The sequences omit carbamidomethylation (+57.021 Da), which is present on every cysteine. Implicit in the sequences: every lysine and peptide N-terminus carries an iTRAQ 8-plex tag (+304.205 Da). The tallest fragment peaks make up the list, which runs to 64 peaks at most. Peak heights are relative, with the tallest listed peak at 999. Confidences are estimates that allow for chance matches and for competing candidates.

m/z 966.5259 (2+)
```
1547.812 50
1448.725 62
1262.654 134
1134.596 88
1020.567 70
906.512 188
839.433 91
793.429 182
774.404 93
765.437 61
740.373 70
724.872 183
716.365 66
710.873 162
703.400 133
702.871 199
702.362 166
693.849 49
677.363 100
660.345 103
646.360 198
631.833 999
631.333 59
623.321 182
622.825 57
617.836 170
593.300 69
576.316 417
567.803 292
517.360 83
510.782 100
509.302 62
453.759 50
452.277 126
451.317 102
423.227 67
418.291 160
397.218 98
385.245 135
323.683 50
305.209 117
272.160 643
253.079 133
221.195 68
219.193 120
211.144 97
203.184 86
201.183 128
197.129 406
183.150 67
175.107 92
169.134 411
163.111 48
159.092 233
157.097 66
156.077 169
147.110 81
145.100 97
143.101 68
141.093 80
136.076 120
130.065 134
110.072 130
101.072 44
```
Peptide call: FGHFINNQWVLPVG
Match confidence: very strong, 99%
Mass error: +0.6 ppm
Explained intensity: 58%
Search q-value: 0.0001
Precursor neutral mass: 1931.037 Da
Peptide ends: one end was not made by the enzyme
Ion assignments:
```
1547.812 50 <b10>
1448.725 62 <b9>
1262.654 134 <b8>
1134.596 88 <b7>
1020.567 70 <b6>
906.512 188 <b5>
839.433 91 <?>
793.429 182 <b4>
774.404 93 <b10++>
765.437 61 <a4>
740.373 70 <?>
724.872 183 <b9++>
716.365 66 <b9-NH3++>
710.873 162 <?>
703.400 133 <?>
702.871 199 <?>
702.362 166 <?>
693.849 49 <?>
677.363 100 <?>
660.345 103 <?>
646.360 198 <b3>
631.833 999 <b8++>
631.333 59 <?>
623.321 182 <b8-NH3++>
622.825 57 <b8-H2O++>
617.836 170 <?>
593.300 69 <?>
576.316 417 <?>
567.803 292 <b7++>
517.360 83 <?>
510.782 100 <?>
509.302 62 <b2>
453.759 50 <?>
452.277 126 <b1>
451.317 102 <?>
423.227 67 <?>
418.291 160 <?>
397.218 98 <?>
385.245 135 <y4>
323.683 50 <?>
305.209 117 <?>
272.160 643 <y3>
253.079 133 <?>
221.195 68 <?>
219.193 120 <?>
211.144 97 <LP internal>
203.184 86 <?>
201.183 128 <?>
197.129 406 <PV internal>
183.150 67 <LP-CO internal>
175.107 92 <y2>
169.134 411 <PV-CO internal>
163.111 48 <?>
159.092 233 <imm(W)>
157.097 66 <y2-H2O>
156.077 169 <?>
147.110 81 <?>
145.100 97 <?>
143.101 68 <?>
141.093 80 <?>
136.076 120 <?>
130.065 134 <?>
110.072 130 <imm(H)>
101.072 44 <imm(Q)>
```

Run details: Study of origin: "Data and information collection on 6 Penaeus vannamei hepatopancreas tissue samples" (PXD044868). organism=Penaeus vannamei. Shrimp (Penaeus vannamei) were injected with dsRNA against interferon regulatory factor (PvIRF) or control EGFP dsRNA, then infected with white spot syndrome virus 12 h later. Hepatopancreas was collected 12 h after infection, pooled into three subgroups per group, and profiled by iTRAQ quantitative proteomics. Sample conditions: material: hepatopancreas; treatment: white spot syndrome virus infection; time: 12 h post infection. The sample was digested using trypsin. Spectra were acquired on Q Exactive HF.